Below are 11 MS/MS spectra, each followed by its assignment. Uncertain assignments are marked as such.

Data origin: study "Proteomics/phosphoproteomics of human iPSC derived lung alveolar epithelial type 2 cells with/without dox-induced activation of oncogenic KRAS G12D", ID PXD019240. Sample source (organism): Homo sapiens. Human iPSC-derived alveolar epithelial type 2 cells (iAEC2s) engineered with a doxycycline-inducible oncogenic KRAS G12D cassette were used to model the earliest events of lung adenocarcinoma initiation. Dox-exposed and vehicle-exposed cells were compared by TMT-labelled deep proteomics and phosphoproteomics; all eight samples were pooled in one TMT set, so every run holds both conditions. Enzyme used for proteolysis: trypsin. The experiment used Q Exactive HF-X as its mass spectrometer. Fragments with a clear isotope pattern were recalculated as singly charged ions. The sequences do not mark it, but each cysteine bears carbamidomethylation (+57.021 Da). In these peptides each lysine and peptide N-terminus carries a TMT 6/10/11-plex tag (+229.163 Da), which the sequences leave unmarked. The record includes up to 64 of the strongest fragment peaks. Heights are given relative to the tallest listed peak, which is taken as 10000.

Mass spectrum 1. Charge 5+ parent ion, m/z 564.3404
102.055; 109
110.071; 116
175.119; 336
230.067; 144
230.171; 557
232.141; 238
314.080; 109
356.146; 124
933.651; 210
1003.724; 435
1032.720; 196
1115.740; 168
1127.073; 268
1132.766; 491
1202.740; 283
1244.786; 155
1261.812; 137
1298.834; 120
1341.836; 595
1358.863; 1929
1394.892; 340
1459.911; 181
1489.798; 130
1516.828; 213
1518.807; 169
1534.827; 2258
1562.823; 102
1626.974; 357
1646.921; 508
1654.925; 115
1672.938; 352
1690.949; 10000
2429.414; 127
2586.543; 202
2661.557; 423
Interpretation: no peptide assigned

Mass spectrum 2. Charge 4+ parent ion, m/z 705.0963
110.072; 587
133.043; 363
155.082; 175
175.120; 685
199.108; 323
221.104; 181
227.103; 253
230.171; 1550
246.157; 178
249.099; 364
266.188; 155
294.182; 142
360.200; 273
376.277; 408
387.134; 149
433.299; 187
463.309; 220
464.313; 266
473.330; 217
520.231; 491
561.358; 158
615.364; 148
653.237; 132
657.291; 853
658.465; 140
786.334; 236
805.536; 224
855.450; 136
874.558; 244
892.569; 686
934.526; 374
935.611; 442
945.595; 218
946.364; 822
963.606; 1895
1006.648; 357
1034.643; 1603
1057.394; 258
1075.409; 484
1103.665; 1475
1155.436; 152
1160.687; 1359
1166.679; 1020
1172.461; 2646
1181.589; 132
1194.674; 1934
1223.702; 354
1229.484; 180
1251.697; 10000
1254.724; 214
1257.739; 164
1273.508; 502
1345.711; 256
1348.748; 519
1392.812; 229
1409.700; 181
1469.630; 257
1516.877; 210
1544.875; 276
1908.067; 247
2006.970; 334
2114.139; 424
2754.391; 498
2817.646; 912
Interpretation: AKFSAACGPPVTPECEHCGQR
Posterior probability: 99%
Peak annotations: 110.072 is imm(H) | 133.043 is imm(C(cam)) | 155.082 is internal GP | 175.120 is y1 | 199.108 is internal TP | 227.103 is internal PE | 230.171 is tag ion | 294.182 is internal PPV | 360.200 is y3 | 387.134 is internal PEC | 520.231 is y4 | 653.237 is internal PECEH | 657.291 is y5 | 658.465 is b2 | 786.334 is y6 | 805.536 is b3 | 874.558 is b4-H2O | 892.569 is b4 | 935.611 is a5 | 945.595 is b5-H2O | 946.364 is y7 | 963.606 is b5 | 1006.648 is a6 | 1034.643 is b6 | 1057.394 is y8-H2O | 1075.409 is y8 | 1155.436 is y9-NH3 | 1166.679 is a7 | 1172.461 is y9 | 1194.674 is b7 | 1223.702 is a8 | 1251.697 is b8 | 1273.508 is y10 | 1348.748 is b9 | 1469.630 is y12 | 1516.877 is a11 | 1544.875 is b11

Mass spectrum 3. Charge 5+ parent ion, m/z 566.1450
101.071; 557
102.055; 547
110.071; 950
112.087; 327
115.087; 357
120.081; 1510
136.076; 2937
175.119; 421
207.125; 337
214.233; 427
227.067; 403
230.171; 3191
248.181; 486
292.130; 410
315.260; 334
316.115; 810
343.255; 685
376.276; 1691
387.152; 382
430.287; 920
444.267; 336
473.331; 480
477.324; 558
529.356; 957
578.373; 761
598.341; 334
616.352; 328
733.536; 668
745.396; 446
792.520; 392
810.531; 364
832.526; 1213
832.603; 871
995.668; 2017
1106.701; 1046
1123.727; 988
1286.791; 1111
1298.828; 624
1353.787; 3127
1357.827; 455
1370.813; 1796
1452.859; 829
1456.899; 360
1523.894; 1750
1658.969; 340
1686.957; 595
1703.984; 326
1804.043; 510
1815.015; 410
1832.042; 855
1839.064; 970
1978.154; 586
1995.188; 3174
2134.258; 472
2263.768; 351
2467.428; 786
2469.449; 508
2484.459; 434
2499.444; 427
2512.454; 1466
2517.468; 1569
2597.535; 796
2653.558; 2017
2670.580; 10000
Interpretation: ISVFRPGLRDVAYQYVKK
Posterior probability: 99%
Peak annotations: 101.071 is imm(Q) | 112.087 is imm(R-NH3) | 120.081 is imm(F) | 136.076 is imm(Y) | 230.171 is tag ion | 292.130 is internal YQ | 315.260 is a1 | 343.255 is b1 | 376.276 is y1 | 430.287 is b2 | 529.356 is b3 | 733.536 is y2 | 832.526 is b5 | 832.603 is y3 | 995.668 is y4 | 1106.701 is y5-NH3 | 1123.727 is y5 | 1286.791 is y6 | 1353.787 is b10-NH3 | 1357.827 is y7 | 1370.813 is b10 | 1452.859 is b11-NH3 | 1456.899 is y8 | 1523.894 is b12-NH3 | 1686.957 is b13-NH3 | 1703.984 is b13 | 1804.043 is a14 | 1815.015 is b14-NH3 | 1832.042 is b14 | 1978.154 is y13-NH3 | 1995.188 is y13 | 2134.258 is y14-NH3 | 2467.428 is y17-NH3 | 2484.459 is y17

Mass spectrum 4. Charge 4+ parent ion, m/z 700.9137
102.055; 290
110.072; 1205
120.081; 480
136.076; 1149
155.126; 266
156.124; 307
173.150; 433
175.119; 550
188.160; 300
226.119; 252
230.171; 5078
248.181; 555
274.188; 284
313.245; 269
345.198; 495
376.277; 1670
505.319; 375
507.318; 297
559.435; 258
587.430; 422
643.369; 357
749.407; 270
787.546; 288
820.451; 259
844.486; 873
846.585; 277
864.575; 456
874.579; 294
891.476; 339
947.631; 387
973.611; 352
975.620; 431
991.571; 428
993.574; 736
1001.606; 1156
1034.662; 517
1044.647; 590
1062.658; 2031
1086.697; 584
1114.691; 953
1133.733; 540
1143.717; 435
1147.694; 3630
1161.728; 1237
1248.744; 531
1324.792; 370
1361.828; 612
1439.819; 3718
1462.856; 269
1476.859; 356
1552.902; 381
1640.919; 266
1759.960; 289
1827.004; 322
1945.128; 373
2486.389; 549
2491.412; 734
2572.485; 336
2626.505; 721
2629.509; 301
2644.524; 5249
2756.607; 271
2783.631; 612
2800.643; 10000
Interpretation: KLSSTSVYDLTPGEKMK
Posterior probability: 99%
Peak annotations: 102.055 is imm(E) | 136.076 is imm(Y) | 230.171 is tag ion | 376.277 is y1 | 507.318 is y2 | 559.435 is a1 | 587.430 is b1 | 787.546 is b3 | 846.585 is a4 | 864.575 is y3 | 874.579 is b4 | 947.631 is a5 | 975.620 is b5 | 1034.662 is a6 | 1044.647 is b6-H2O | 1062.658 is b6 | 1133.733 is a7 | 1143.717 is b7-H2O | 1147.694 is y6 | 1161.728 is b7 | 1248.744 is y7 | 1324.792 is b8 | 1361.828 is y8 | 1439.819 is b9 | 1476.859 is y9 | 1552.902 is b10 | 2800.643 is p

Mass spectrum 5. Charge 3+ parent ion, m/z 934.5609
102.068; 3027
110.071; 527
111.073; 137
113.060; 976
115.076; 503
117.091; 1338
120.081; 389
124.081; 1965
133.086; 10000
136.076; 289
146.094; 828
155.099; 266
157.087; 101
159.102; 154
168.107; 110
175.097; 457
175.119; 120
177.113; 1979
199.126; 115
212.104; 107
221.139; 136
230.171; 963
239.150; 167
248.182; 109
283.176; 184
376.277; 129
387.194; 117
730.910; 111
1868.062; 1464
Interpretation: no confident match

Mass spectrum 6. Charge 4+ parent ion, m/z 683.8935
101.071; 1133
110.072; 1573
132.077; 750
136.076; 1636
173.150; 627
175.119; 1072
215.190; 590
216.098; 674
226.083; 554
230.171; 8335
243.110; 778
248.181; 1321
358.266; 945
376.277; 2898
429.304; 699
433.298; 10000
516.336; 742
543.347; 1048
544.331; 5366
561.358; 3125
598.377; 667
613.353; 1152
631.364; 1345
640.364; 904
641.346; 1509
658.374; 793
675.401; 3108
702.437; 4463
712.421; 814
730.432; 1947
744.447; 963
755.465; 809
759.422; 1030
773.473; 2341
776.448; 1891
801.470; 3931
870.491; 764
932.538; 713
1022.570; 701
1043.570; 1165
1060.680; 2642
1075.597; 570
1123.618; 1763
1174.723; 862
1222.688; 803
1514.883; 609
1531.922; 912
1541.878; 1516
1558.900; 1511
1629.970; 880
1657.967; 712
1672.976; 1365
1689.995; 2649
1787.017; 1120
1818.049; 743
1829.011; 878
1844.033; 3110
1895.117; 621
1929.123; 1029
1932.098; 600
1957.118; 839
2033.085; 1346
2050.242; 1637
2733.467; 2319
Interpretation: no reliable match

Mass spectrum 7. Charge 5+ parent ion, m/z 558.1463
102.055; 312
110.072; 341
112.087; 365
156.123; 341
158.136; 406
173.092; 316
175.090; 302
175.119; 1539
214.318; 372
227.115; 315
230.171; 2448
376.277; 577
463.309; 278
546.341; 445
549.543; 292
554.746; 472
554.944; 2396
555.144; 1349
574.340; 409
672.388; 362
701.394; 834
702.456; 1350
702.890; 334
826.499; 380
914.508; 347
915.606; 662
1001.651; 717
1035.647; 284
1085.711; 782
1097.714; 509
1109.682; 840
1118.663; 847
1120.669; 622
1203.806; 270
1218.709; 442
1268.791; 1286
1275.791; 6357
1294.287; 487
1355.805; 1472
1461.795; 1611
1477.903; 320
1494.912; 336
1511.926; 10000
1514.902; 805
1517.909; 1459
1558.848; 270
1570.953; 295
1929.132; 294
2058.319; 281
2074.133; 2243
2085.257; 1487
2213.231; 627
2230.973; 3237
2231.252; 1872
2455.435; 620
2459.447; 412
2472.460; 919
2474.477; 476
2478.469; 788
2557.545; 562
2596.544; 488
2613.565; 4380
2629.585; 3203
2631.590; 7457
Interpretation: no reliable match

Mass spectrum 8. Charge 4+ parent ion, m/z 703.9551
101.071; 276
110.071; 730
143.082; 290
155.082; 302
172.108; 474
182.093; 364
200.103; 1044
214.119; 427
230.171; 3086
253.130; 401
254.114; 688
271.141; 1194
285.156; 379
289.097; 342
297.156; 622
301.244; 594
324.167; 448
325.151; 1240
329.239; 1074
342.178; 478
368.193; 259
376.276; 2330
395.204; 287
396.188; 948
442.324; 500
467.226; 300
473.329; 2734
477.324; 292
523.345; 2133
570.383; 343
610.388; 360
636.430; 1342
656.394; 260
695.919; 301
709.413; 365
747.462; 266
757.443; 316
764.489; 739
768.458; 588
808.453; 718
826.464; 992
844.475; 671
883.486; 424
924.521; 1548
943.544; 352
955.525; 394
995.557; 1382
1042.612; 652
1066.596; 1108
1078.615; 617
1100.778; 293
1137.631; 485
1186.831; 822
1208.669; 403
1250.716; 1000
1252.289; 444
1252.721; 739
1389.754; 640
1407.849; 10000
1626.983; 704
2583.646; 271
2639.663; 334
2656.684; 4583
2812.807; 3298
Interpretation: VKGKPAENDVKLGALK
Posterior probability: 80%
Peak annotations: 230.171 is tag ion | 301.244 is a1 | 329.239 is b1 | 376.276 is y1 | 1100.778 is b4 | 1186.831 is y7 | 1626.983 is b9 | 2812.807 is p

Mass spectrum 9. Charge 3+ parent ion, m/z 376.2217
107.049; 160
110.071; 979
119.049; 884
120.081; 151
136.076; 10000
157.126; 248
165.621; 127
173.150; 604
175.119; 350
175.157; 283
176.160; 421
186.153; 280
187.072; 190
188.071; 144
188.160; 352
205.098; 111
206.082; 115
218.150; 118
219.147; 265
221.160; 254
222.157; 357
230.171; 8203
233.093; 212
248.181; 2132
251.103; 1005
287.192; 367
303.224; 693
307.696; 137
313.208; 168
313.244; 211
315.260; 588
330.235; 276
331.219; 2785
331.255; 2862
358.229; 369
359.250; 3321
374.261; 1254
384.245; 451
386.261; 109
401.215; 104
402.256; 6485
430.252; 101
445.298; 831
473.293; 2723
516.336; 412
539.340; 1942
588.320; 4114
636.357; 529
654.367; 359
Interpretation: no reliable match

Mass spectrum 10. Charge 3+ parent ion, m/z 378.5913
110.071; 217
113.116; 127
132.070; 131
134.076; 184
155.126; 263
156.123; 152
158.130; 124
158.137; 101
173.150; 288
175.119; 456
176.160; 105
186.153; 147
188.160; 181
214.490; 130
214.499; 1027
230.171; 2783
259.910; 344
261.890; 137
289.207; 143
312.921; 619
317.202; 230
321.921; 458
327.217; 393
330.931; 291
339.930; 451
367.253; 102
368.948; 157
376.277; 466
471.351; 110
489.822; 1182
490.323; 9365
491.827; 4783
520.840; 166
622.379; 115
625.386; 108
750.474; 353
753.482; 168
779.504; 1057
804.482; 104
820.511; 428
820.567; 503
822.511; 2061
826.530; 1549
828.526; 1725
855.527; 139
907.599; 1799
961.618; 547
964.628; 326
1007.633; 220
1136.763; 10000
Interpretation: unidentified

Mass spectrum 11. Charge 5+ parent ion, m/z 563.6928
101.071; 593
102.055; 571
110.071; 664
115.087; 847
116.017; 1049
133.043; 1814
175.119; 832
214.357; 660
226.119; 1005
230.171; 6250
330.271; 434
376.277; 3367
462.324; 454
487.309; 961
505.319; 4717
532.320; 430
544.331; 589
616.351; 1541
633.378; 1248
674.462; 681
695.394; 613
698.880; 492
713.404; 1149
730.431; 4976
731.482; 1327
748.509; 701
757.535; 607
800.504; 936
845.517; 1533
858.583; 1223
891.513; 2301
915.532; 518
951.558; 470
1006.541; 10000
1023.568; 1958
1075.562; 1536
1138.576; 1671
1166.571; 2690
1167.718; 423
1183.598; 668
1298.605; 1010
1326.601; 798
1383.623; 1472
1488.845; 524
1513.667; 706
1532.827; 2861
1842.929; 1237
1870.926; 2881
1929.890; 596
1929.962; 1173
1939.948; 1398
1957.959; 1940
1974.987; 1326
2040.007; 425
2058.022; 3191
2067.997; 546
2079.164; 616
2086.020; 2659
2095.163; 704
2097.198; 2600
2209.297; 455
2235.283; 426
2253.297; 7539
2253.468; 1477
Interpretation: SKGCDCCGEKSQPQEK
Posterior probability: 99%
Peak annotations: 101.071 is imm(Q) | 102.055 is imm(E) | 133.043 is imm(C(cam)) | 230.171 is tag ion | 376.277 is y1 | 487.309 is y2-H2O | 505.319 is y2 | 544.331 is internal GEK | 616.351 is y3-NH3 | 633.378 is y3 | 674.462 is b2 | 713.404 is y4-NH3 | 730.431 is y4 | 731.482 is b3 | 891.513 is b4 | 1006.541 is b5 | 1138.576 is a6 | 1166.571 is b6 | 1298.605 is a7 | 1326.601 is b7 | 1383.623 is b8 | 1488.845 is y9 | 2067.997 is b12-NH3